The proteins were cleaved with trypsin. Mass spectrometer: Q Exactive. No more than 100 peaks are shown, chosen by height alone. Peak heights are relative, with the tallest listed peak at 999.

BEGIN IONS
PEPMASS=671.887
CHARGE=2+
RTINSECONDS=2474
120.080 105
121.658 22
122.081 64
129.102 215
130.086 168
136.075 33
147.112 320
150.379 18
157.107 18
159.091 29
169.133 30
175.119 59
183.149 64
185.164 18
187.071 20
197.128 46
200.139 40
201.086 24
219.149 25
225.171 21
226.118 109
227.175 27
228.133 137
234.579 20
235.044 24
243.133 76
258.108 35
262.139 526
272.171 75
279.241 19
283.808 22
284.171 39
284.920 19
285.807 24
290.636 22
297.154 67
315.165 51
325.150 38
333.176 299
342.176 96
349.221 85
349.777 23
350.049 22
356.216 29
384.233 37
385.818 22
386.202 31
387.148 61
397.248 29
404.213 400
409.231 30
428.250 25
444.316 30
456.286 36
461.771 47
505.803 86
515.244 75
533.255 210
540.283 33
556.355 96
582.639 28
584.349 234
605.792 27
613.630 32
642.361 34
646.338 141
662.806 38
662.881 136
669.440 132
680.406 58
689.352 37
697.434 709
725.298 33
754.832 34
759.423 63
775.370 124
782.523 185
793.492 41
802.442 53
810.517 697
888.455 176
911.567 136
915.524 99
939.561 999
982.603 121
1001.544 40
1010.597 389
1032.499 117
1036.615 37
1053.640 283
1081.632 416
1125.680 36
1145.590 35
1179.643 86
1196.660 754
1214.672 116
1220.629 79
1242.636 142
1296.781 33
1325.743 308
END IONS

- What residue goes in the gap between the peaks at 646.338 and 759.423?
  The gap is 113.085, which matches leucine or isoleucine (L/I), residue mass 113.084.

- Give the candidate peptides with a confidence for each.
  - RLNSIIIEAADK	99%

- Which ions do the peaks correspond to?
  129.102 = y1-H2O, 130.086 = y1-NH3, 147.112 = y1, 187.071 = int AD, 200.139 = int LN-CO, 201.086 = int EA, 227.175 = int II, 228.133 = int LN, 243.133 = int IE, 258.108 = int AAD, 262.139 = y2, 315.165 = y3-H2O, 333.176 = y3, 349.221 = b6++, 356.216 = int IIE, 384.233 = b3, 386.202 = y4-H2O, 387.148 = int EAAD, 397.248 = b7-NH3++, 404.213 = y4, 428.250 = int LNSI, 461.771 = b8-NH3++, 505.803 = b9++, 515.244 = y5-H2O, 533.255 = y5, 556.355 = a5, 584.349 = b5, 646.338 = y6, 662.881 = p-H2O++, 669.440 = a6, 680.406 = b6-NH3, 697.434 = b6, 759.423 = y7, 782.523 = a7, 793.492 = b7-NH3, 810.517 = b7, 911.567 = a8, 939.561 = b8, 982.603 = a9, 1010.597 = b9, 1053.640 = a10, 1081.632 = b10, 1179.643 = b11-NH3, 1196.660 = b11

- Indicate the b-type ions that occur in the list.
  b3, b5, b6, b7, b8, b9, b10 and b11.

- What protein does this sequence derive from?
  Methylenetetrahydrofolate--tRNA-(uracil-5-)-methyltransferase TrmFO (trmFO, P64234), residues 74 to 85.

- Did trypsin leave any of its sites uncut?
  Missed after R1; count 1.

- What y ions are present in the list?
  y1, y2, y3, y4, y5, y6 and y7.